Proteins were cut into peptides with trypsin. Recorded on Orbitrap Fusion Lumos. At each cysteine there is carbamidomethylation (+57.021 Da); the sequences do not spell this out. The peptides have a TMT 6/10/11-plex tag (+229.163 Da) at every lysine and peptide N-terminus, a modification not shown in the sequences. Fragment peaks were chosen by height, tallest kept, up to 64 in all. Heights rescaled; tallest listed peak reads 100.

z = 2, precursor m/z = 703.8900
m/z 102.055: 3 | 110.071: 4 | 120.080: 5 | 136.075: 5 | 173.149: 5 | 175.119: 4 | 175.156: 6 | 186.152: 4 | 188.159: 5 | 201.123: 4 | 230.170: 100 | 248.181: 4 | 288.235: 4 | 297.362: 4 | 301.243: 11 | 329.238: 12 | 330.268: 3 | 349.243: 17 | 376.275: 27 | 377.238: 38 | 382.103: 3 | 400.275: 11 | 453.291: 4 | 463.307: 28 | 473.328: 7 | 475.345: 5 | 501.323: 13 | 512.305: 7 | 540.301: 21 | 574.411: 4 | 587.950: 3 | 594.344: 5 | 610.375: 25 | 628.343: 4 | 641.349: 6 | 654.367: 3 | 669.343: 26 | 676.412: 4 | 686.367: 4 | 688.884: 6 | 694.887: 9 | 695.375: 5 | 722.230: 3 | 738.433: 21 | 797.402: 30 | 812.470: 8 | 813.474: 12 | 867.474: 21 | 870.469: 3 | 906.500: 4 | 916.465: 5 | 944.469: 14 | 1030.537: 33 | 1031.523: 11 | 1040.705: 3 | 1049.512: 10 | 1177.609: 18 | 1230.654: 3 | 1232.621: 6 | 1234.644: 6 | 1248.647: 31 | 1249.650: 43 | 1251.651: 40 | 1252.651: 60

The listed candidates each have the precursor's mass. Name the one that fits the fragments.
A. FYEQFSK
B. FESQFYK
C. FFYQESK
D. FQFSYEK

Answer: A (FYEQFSK). In terms of matched b and y ions, the counts are 11 for A, 4 for B, 6 for C and 4 for D.

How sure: confident, 99%
Annotated peaks: 376.28 y1; 463.31 y2; 610.38 y3; 738.43 y4; 867.47 y5; 1030.54 y6; 377.24 b1; 540.30 b2; 669.34 b3; 797.40 b4; 944.47 b5; 349.24 a1; 512.31 a2; 641.35 a3; 694.89 precursor-H2O²⁺; 695.38 precursor-NH3²⁺; 102.06 Imm-E; 120.08 Imm-F; 136.08 Imm-Y; 230.17 cleaved tag